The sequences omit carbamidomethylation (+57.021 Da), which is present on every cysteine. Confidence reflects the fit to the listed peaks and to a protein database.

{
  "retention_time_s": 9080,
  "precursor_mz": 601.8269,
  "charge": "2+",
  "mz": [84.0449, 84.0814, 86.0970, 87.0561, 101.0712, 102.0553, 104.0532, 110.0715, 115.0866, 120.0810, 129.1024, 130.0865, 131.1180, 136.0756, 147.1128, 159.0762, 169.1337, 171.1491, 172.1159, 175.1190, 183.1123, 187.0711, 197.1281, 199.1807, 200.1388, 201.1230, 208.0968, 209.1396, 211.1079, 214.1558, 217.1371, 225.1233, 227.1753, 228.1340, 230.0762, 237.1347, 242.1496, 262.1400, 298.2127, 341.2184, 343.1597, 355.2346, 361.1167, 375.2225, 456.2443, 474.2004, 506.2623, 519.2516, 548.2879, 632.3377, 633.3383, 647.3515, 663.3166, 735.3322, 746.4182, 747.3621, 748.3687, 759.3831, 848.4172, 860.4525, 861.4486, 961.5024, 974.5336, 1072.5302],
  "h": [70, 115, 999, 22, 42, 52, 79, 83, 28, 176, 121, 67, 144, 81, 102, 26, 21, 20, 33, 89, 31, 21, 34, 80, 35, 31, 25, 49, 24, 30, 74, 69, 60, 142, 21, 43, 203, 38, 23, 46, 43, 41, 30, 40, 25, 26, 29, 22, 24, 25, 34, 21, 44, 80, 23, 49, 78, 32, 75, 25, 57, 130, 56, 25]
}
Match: IQLIN(deam)NMLDK (confidence 0.50); alternatively IQLINN(deam)MLDK (confidence 0.50)
The site of the modification is ambiguous.
Protein match: Phosphoglycerate kinase 1 (PGK1, P00558)
Protein positions: 221-230
Protein's organism: Homo sapiens
Labelled peaks for the leading candidate:
147.1128 y1
262.1400 y2
375.2225 y3
506.2623 y4
735.3322 y6
848.4172 y7
961.5024 y8
242.1496 b2
355.2346 b3
129.1024 y1-H2O
130.0865 y1-NH3
1072.5302 y9-NH3
225.1233 b2-NH3
214.1558 a2
199.1807 LI-CO internal
227.1753 LI internal
230.0762 N(deam)N internal
343.1597 IN(deam)N internal
361.1167 N(deam)NM internal
456.2443 LIN(deam)N internal
474.2004 IN(deam)NM internal
84.0449 imm. Q-NH3
84.0814 imm. K-NH3
86.0970 imm. L/I
87.0561 imm. N
101.0712 imm. Q
104.0532 imm. M

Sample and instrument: Organism of origin: Homo sapiens. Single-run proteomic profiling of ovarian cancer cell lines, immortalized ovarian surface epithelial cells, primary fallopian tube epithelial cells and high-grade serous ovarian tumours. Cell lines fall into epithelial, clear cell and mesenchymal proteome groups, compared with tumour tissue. Experimental condition: material: cell line; strain: OVSAHO. Proteins were proteolysed with trypsin. The spectra were recorded with HCD fragmentation.